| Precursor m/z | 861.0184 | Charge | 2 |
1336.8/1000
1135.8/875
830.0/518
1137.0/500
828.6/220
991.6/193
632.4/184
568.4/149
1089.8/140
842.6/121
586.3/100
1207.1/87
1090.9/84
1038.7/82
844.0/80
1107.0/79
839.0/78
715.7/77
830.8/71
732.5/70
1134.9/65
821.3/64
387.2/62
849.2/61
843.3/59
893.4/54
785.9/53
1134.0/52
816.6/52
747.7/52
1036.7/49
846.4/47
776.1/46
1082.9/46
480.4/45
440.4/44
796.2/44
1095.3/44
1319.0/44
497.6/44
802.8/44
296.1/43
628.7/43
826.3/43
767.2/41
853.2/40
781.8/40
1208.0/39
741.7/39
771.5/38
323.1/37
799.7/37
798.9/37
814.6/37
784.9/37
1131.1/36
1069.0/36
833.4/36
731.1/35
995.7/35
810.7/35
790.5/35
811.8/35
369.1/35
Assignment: SLAQDAPPLPVPGVLLK[Label:13C(6)], 0.70
Neutral mass: 1720.022 Da
Ions assigned:
568.4 → b6-H2O
586.3 → b6
632.4 → y6
828.6 → y8
893.4 → b9
1038.7 → y10
1089.8 → b11
1090.9 → b11+i
1135.8 → y11
1137.0 → y11+i

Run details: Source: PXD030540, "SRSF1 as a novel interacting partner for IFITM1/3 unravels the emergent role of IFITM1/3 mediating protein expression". Source organism: Homo sapiens. Conditions of this sample: strain: SiHa; material: cell lysate streptavidin pull-down eluate; time: 24 h after transfection; extract: streptavidin affinity purification; silac mix: SBP-IFITM1 pull-down vs SBP-empty vector pull-down. Digestion of the proteins employed trypsin. Instrument: LTQ Orbitrap Elite, CID. The fragment scans are low resolution (about ±0.5 m/z).